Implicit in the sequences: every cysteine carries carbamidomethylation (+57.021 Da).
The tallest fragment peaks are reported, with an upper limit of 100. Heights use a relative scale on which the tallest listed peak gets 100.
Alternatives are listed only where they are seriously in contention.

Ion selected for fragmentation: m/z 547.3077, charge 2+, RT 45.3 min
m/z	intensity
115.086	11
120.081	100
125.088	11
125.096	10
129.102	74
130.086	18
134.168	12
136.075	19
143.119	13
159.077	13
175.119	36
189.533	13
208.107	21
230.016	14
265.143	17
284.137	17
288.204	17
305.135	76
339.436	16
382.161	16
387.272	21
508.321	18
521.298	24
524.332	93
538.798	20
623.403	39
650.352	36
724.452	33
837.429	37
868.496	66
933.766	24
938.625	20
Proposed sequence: QPGSTVHVLR
Confidence: 99%
Mods: none | Molecular formula: C47H80N16O14 | Precursor error: -2.9 ppm | Bonds covered: 7 of 9 | Protein match: Ubiquitin-like protein 7 (UBL7, Q96S82) | Protein positions: 82-91 | Observed mass: 1092.601 Da | Order not fixed by the main ion series: Q1-P2, G3-S4
Identified fragments: y4 524.332 | y8 868.496 | y5 623.403 | y1 175.119 | y6 724.452 | b2-H2O 208.107 | y3 387.272 | precursor-NH3++ 538.798 | y2 288.204

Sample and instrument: In terms of species, the sample is from Homo sapiens. Fragmentation mode: HCD.